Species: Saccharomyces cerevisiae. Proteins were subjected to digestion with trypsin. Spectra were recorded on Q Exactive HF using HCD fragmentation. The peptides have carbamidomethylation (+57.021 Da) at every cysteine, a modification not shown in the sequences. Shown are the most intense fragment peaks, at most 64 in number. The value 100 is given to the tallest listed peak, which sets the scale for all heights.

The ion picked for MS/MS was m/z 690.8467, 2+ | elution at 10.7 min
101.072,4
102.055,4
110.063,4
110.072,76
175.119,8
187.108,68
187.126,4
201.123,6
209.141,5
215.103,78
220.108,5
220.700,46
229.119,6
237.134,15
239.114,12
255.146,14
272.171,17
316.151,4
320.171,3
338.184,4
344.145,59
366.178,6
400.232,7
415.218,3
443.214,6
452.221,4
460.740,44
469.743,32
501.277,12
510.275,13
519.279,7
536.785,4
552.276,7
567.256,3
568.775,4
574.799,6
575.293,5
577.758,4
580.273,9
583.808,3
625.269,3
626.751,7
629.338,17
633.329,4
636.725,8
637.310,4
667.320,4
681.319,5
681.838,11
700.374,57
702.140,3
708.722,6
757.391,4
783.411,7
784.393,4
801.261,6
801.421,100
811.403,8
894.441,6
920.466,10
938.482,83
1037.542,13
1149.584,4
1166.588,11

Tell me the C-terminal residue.
R = arginine.

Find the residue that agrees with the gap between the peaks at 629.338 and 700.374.
The two peaks differ by 71.036; this matches alanine (A), residue mass 71.037.

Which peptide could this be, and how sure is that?
DVEVHTAQTQPR 99%

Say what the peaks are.
Q immonium (101.072), E immonium (102.055), H immonium (110.072), y1 (175.119), a2 (187.108), internal VE-CO (201.123), internal VH-CO (209.141), b2 (215.103), internal VE (229.119), internal VH (237.134), internal HT (239.114), y2-NH3 (255.146), y2 (272.171), a3 (316.151), internal VHT-H2O (320.171), internal VHT (338.184), b3 (344.145), internal EVH (366.178), y3 (400.232), a4 (415.218), b4 (443.214), y8-H2O++ (460.740), y8++ (469.743), y4 (501.277), y9-H2O++ (510.275), y9++ (519.279), a5 (552.276), y10-H2O++ (574.799), y10-NH3++ (575.293), b5 (580.273), y5 (629.338), y11++ (633.329), b6 (681.319), precursor-H2O++ (681.838), y6 (700.374), y7-H2O (783.411), y7-NH3 (784.393), y7 (801.421), y8-H2O (920.466), y8 (938.482), y9 (1037.542), y10 (1166.588)

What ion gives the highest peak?
m/z 801.421, ion y7, the last 7 residues (TAQTQPR), charge 1+.

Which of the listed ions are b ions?
b2, b3, b4, b5 and b6.

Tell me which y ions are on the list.
y1, y2, y3, y4, y5, y6, y7, y8, y9, y10 and y11.